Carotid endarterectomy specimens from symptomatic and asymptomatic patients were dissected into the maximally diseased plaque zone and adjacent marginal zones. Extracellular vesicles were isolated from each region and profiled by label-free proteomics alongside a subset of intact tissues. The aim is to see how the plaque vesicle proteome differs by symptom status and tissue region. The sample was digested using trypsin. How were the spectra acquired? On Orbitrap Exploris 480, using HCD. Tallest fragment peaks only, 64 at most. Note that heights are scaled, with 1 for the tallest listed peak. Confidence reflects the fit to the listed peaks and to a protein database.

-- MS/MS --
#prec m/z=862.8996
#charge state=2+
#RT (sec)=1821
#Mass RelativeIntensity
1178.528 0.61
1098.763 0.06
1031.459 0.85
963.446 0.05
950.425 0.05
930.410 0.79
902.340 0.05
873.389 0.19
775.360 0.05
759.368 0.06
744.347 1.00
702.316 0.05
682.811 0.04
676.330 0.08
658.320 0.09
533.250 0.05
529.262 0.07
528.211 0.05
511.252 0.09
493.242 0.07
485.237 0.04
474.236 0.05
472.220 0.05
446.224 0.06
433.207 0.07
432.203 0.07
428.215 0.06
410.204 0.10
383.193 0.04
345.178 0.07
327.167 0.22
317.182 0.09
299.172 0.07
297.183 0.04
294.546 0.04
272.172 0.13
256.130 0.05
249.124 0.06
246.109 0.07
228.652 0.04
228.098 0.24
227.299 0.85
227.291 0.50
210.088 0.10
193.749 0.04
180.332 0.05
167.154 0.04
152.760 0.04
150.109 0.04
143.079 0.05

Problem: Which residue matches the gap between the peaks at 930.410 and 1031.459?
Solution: The interval measures 101.049 and matches threonine (T), residue mass 101.048.

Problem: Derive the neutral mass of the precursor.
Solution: 1723.785 Da, from (m/z − 1.00728) × 2.

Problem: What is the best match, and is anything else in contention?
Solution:
1. ASSVTTFTGEPNTC[Carbamidomethyl]PR (high, 99%)

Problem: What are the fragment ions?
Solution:
228.098 b3-H2O+
246.109 b3+
249.124 TF internal
272.172 y2+
317.182 a4+
327.167 b4-H2O+
345.178 b4+
428.215 b5-H2O+
432.203 y3+
446.224 b5+
529.262 b6-H2O+
533.250 y4+
676.330 b7-H2O+
744.347 y6+
873.389 y7+
930.410 y8+
963.446 b10-H2O+
1031.459 y9+
1178.528 y10+